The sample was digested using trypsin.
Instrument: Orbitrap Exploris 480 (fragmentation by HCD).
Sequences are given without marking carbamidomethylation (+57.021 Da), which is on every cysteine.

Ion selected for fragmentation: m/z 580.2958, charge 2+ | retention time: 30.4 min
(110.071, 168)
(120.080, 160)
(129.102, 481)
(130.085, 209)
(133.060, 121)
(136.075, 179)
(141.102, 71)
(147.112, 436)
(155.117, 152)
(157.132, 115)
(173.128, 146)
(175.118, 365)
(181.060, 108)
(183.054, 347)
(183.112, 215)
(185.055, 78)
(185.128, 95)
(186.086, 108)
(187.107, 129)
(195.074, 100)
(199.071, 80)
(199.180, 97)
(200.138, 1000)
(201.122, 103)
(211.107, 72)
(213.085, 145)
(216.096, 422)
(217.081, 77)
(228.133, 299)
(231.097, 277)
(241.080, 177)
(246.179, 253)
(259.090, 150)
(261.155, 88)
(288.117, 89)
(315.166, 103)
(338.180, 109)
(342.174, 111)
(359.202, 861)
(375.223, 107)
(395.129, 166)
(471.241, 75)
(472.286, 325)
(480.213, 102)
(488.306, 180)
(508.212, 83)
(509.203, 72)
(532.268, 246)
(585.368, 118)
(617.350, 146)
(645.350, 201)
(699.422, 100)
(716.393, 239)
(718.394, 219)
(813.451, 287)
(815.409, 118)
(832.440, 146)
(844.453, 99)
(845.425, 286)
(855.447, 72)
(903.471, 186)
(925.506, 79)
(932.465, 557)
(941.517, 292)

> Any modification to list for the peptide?
Negative.

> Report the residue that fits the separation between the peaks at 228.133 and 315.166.
Between the peaks lies a gap of 87.033, matching serine (S), for which the residue mass is 87.032.

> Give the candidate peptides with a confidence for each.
{"NLSEALGDNVK": "99%"}

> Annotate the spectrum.
147.112 [y1], 246.179 [y2], 532.268 [y5], 645.350 [y6], 716.393 [y7], 845.425 [y8], 932.465 [y9], 228.133 [b2], 315.166 [b3], 129.102 [y1-H2O], 130.085 [y1-NH3], 211.107 [b2-NH3], 200.138 [a2], 288.117 [internal SEA]

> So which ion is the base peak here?
mz=200.138; ion=a2; description=the first 2 residues (NL), charge 1+, minus CO

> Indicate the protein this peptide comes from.
Transcriptional adapter 1 (TADA1, Q96BN2), residues 14 to 24.

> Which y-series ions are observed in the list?
y1, y2, y5, y6, y7, y8 and y9.

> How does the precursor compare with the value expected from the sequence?
The m/z should be 580.3013 in theory, so the error is -9.5 ppm.